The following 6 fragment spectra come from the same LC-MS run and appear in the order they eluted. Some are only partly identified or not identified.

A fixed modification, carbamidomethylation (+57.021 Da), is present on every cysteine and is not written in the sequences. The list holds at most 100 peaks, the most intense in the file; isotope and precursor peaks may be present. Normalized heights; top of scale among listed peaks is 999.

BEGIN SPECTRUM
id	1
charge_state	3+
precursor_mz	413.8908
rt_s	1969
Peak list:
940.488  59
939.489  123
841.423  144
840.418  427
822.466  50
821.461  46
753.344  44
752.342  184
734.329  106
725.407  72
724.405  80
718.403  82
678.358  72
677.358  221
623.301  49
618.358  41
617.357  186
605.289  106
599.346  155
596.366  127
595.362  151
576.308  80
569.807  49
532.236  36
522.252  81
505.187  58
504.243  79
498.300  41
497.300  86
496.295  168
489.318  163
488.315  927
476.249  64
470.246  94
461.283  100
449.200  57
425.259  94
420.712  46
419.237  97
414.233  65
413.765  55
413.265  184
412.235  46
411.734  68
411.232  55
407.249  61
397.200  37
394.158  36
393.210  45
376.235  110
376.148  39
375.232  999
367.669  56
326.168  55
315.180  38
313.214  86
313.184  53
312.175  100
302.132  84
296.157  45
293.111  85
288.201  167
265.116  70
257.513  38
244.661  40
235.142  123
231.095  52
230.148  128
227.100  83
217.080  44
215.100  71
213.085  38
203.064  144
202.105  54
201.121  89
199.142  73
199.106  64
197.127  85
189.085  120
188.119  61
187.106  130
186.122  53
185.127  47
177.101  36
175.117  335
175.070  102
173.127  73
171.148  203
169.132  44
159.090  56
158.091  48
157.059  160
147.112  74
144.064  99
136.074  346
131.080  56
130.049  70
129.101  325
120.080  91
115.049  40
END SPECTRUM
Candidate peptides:
#1 TKYETELSLR | very strong
Mass error: -0.1 ppm; Matched intensity: 45%; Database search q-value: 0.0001; Stretches of unproven order: none
Peak identities:
  136.074 Imm-Y
  158.091 y1-NH3
  173.127 int. LS-CO
  175.117 y1
  188.119 y3++
  201.121 int. LS
  213.085 int. ET-H2O
  230.148 b2
  231.095 int. ET
  244.661 y4++
  265.116 int. YE-CO
  288.201 y2
  293.111 int. YE
  367.669 b6-H2O++
  375.232 y3
  376.148 int. YET-H2O
  376.235 y3 iso1
  393.210 b3
  394.158 int. YET
  488.315 y4
  489.318 y4 iso1
  504.243 b4-H2O
  522.252 b4
  569.807 y9++
  599.346 y5-H2O
  605.289 b5-H2O
  617.357 y5
  618.358 y5 iso1
  623.301 b5
  718.403 y6
  734.329 b6-H2O
  752.342 b6
  753.344 b6 iso1
Probable second peptide in the scan: SDVVYTDWKK (3+, m/z 414.21): y1 147.112, b2 203.064, b3 302.132, y3 461.283, y4 576.308, y5 677.358, y6 840.418, y7 939.489

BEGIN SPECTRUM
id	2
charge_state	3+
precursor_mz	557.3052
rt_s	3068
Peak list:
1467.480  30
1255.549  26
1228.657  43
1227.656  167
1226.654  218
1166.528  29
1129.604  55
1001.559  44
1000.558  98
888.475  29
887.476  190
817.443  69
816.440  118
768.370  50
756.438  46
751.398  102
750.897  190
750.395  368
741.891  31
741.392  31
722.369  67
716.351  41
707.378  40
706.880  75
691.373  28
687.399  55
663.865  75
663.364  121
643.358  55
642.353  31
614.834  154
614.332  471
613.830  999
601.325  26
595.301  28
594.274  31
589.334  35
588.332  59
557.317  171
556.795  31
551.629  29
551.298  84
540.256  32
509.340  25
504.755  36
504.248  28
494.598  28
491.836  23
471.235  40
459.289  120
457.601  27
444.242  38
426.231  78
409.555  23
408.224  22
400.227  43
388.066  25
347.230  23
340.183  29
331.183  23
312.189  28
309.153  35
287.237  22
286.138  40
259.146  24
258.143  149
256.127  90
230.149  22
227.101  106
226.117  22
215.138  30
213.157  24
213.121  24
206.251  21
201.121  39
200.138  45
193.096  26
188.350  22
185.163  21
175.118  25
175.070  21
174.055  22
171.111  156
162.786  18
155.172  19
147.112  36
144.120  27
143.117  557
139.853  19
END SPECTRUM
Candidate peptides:
#1 GLSSVPEIAEVEPSKK | very strong
Mass error: +0.2 ppm; Matched intensity: 77%; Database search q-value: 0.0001; Stretches of unproven order: G1-L2, P13-K15
Peak identities:
  143.117 a2
  144.120 a2 iso1
  147.112 y1
  171.111 b2
  175.070 int. SS
  201.121 int. LS
  227.101 int. PE
  230.149 y4++
  258.143 b3
  259.146 b3 iso1
  340.183 int. PEI
  426.231 b5-H2O
  444.242 b5
  459.289 y4
  551.298 precursor-H2O+++
  551.629 precursor-H2O+++ iso1
  588.332 y5
  589.334 y5 iso1
  613.830 y11++
  614.332 y11++ iso1
  614.834 y11++ iso2
  663.364 y12++
  663.865 y12++ iso1
  687.399 y6
  706.880 y13++
  707.378 y13++ iso1
  741.392 y14-H2O++
  741.891 y14-H2O++ iso1
  750.395 y14++
  750.897 y14++ iso1
  751.398 y14++ iso2
  816.440 y7
  817.443 y7 iso1
  887.476 y8
  888.475 y8 iso1
  1000.558 y9
  1001.559 y9 iso1
  1129.604 y10
  1226.654 y11
  1227.656 y11 iso1
  1228.657 y11 iso2

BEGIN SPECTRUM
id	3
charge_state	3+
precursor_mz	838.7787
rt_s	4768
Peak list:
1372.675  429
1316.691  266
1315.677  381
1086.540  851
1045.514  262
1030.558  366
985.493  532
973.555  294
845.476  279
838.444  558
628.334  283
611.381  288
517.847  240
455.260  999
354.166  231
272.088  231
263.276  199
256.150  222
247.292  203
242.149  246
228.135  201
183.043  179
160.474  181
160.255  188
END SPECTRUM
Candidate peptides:
#1 LRDLLYAQGLGDITDTNTVPGGPK | strong
Mass error: +0.7 ppm; Matched intensity: 55%; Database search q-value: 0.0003; Stretches of unproven order: L1-L5, Y6-A7, L10-D12, D15-V19, P20-K24
Peak identities:
  228.135 y5++
  455.260 y5
  611.381 b5
  845.476 b7
  973.555 b8
  985.493 y10
  1030.558 b9
  1086.540 y11
  1315.677 b12
  1316.691 b12 iso1

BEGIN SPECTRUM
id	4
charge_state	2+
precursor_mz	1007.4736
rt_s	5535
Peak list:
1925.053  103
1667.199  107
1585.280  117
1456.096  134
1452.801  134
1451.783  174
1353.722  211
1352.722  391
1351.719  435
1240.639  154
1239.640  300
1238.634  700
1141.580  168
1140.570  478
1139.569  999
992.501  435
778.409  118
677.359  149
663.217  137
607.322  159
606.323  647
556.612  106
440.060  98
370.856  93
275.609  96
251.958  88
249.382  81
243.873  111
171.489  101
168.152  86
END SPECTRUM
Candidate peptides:
#1 GADCCVLVFDVTAPNTFK | strong
Mass error: -0.5 ppm; Matched intensity: 77%; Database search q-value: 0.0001; Stretches of unproven order: G1-V6, D10-V11, P14-K18
Peak identities:
  606.323 y5
  607.322 y5 iso1
  663.217 b6
  677.359 y6
  778.409 y7
  992.501 y9
  1139.569 y10
  1140.570 y10 iso1
  1141.580 y10 iso2
  1238.634 y11
  1239.640 y11 iso1
  1240.639 y11 iso2
  1351.719 y12
  1352.722 y12 iso1
  1353.722 y12 iso2

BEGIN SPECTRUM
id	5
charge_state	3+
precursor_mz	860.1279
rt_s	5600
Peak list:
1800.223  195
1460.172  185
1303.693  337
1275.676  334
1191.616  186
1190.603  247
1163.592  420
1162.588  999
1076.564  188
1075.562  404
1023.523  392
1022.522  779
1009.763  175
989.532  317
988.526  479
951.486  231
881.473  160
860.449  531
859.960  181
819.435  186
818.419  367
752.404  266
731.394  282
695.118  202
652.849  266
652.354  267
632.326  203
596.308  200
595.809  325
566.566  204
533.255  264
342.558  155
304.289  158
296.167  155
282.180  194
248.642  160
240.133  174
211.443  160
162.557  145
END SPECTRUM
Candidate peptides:
#1 AVDHINSTIAPALISSGLSVVEQEK | strong
Mass error: -1.2 ppm; Matched intensity: 73%; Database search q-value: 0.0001; Stretches of unproven order: A1-I9, P11-A12, G17-L18, E22-K25
Peak identities:
  240.133 int. APA
  282.180 int. IAP
  533.255 y4
  595.809 b12++
  596.308 b12++ iso1
  632.326 y5
  652.354 b13++
  652.849 b13++ iso1
  731.394 y6
  752.404 b15++
  818.419 y7
  951.486 b9
  988.526 y9
  989.532 y9 iso1
  1022.522 b10
  1023.523 b10 iso1
  1075.562 y10
  1076.564 y10 iso1
  1162.588 y11
  1163.592 y11 iso1
  1190.603 b12
  1191.616 b12 iso1
  1275.676 y12
  1303.693 b13

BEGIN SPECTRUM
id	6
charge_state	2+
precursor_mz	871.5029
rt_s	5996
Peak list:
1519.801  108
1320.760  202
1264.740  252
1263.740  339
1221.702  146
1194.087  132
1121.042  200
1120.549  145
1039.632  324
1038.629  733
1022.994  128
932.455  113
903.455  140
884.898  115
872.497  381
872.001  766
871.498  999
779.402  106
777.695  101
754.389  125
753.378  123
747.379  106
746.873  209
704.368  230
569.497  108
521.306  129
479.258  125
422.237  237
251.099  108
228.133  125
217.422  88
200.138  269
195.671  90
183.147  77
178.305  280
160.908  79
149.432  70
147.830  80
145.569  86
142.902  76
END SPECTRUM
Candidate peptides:
#1 GPGPLGPGAPPPLLFLNK | weak
Peak identities:
  200.138 int. LN-CO
  228.133 int. LN
  422.237 b5
  479.258 b6
  521.306 y4
  704.368 b9
  871.498 precursor++
  872.001 precursor++ iso1
  872.497 precursor++ iso2
  1038.629 y9
  1039.632 y9 iso1
  1221.702 b14
  1263.740 y12
  1264.740 y12 iso1
  1320.760 y13

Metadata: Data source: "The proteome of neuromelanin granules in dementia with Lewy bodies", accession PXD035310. Sample origin: Homo sapiens. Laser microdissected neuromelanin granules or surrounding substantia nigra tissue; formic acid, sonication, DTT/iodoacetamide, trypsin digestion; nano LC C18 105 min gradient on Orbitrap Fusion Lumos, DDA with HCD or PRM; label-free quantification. The proteins underwent trypsin digestion. The mass spectrometer used was Orbitrap Fusion Lumos, with HCD as the fragmentation method.